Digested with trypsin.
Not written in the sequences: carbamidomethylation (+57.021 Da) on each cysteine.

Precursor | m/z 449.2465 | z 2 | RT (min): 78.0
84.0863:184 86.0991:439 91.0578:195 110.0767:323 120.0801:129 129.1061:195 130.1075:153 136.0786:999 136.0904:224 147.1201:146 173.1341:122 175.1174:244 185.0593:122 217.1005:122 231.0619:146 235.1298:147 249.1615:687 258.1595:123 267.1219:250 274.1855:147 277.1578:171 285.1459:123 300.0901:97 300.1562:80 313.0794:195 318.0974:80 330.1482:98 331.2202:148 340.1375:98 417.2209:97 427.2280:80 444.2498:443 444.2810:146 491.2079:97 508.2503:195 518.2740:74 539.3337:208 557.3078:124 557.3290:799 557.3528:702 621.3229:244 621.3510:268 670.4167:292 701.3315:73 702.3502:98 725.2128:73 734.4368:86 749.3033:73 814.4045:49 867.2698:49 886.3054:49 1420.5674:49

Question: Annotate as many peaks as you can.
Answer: y1+ +R at 175.1174; y2+ +V at 274.1855; y4+ +SM(ox) at 508.2503; y5+ +I at 621.3510; y6+ +L at 734.4368; b2+ +YL at 277.1578; a2+ at 249.1615; immonium L/I at 86.0991; immonium Y at 136.0786

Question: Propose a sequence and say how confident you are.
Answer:
- YLISM(ox)VR (99%)

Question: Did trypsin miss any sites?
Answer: None.